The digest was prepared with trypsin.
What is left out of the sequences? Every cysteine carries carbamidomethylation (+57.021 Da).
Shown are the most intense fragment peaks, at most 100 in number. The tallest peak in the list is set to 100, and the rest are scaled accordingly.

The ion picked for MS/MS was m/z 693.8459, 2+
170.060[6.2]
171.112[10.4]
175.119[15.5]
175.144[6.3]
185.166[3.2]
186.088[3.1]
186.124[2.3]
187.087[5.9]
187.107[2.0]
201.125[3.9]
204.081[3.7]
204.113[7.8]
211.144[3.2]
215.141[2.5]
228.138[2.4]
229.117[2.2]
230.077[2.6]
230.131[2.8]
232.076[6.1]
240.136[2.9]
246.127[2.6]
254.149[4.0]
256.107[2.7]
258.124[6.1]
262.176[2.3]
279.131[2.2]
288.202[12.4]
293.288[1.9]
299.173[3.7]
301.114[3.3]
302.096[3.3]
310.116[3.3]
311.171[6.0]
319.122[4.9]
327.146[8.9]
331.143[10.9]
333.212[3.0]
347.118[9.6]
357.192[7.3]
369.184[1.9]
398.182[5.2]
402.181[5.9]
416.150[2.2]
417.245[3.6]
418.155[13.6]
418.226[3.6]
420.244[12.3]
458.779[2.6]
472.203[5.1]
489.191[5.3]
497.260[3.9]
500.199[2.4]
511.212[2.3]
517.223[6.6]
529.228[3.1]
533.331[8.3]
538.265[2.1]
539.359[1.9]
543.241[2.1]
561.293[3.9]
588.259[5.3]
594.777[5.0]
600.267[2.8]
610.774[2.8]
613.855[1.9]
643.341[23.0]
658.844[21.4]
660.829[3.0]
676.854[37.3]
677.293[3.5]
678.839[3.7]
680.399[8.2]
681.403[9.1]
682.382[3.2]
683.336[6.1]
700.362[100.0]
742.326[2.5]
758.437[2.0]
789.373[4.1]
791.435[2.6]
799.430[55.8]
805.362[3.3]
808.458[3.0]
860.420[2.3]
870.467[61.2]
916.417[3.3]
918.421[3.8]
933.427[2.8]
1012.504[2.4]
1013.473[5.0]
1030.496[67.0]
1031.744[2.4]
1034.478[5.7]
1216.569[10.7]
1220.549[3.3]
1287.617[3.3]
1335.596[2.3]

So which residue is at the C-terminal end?
Residue: arginine (R).

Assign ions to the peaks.
175.119 y(1) +R
288.202 y(2) +L
417.245 y(3) +E
643.341 y(5) +PE
700.362 y(6) +G
799.430 y(7) +V
870.467 y(8) +A
1030.496 y(9) +C
1216.569 y(10) +W
1287.617 y(11) +A
171.112 b(2) +VA
357.192 b(3) +W
517.223 b(4) +C
588.259 b(5) +A
683.336 y(6)-NH3
1013.473 y(9)-NH3
204.081 internal CA-CO
232.076 internal CA
254.149 internal VGP
258.124 internal AW
319.122 internal WC-CO
331.143 internal CAV
347.118 internal WC
418.155 internal AWC
489.191 internal AWCA

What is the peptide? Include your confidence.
{"VAWCAVGPEELR": "high, 99%"}

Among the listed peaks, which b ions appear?
b2, b3, b4 and b5.